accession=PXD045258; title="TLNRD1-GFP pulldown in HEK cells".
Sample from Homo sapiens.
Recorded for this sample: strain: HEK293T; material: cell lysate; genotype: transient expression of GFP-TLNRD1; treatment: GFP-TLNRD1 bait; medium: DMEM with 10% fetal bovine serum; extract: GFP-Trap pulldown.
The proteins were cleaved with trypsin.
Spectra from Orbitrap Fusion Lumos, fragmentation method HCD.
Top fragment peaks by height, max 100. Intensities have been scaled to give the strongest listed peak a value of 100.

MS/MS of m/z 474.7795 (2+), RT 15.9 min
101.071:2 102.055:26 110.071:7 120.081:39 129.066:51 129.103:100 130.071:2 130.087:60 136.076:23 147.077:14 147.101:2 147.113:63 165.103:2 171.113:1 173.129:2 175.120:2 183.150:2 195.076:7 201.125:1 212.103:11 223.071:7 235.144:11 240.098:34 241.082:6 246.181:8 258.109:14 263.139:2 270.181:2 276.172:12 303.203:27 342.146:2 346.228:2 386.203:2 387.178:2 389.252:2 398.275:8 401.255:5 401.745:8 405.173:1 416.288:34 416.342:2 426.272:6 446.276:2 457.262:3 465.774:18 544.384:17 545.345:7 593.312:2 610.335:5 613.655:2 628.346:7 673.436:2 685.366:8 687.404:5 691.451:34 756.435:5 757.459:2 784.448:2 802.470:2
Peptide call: EQFKLGVK (very high)
Elemental formula: C44H73N11O12
Calculated mass: 947.5440 Da
Mass error: +0.5 ppm
Cleavages seen: 6 of 7
Residues the ladder does not order: E1-Q2
Peak labels:
immonium Q	101.071
a1	102.055
immonium F	120.081
y1-18	129.103
y1-17	130.087
y1	147.113
internal LG	171.113
b2-18	240.098
b2-17	241.082
y2	246.181
b2	258.109
internal LGV	270.181
internal FK	276.172
y3	303.203
y6^2+	346.228
internal FKL	389.252
y4-18	398.275
y7-17^2+	401.745
b3	405.173
y4	416.288
internal FKLG	446.276
p-18^2+	465.774
y5	544.384
b5-18	628.346
b6-18	685.366
y6	691.451